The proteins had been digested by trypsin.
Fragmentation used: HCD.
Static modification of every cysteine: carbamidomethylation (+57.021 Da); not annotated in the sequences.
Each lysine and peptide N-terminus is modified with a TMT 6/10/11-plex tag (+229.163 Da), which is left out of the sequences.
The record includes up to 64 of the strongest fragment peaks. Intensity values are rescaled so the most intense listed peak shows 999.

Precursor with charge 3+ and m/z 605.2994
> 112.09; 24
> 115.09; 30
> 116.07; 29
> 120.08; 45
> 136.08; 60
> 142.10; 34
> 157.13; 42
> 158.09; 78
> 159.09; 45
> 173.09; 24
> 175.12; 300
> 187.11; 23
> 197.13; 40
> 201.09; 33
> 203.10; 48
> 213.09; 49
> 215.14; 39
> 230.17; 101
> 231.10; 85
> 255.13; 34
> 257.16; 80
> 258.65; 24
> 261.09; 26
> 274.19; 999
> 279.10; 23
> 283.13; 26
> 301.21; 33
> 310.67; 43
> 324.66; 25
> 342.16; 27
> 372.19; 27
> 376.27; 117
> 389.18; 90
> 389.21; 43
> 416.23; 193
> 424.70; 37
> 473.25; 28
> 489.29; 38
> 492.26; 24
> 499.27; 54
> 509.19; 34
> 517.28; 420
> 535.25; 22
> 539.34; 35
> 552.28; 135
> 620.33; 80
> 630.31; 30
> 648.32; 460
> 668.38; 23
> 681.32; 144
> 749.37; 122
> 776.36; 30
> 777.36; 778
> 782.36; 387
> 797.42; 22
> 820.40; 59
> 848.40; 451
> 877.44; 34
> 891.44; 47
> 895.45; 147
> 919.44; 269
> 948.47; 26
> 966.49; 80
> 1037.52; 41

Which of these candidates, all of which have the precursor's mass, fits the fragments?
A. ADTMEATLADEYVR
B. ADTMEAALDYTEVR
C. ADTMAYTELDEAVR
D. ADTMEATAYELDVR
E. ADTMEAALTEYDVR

Best fit: E
How many b and y ions match? 11 for A, 13 for B, 6 for C, 11 for D and 16 for E.

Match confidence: 99%
Annotation: [(175.12, "y1"), (274.19, "y2"), (389.21, "y3"), (552.28, "y4"), (681.32, "y5"), (782.36, "y6"), (895.45, "y7"), (966.49, "y8"), (1037.52, "y9"), (301.21, "b1"), (416.23, "b2"), (517.28, "b3"), (648.32, "b4"), (777.36, "b5"), (848.40, "b6"), (919.44, "b7"), (158.09, "y1-NH3"), (257.16, "y2-NH3"), (372.19, "y3-NH3"), (535.25, "y4-NH3"), (877.44, "y7-H2O"), (948.47, "y8-H2O"), (499.27, "b3-H2O"), (630.31, "b4-H2O"), (489.29, "a3"), (620.33, "a4"), (749.37, "a5"), (820.40, "a6"), (891.44, "a7"), (173.09, "int EA-CO"), (197.13, "int LT-H2O"), (201.09, "int EA"), (203.10, "int TE-CO"), (213.09, "int TE-H2O"), (215.14, "int LT"), (231.10, "int TE"), (261.09, "int ME"), (279.10, "int YD"), (509.19, "int TEYD"), (112.09, "Imm-R-NH3"), (136.08, "Imm-Y"), (230.17, "tag ion")]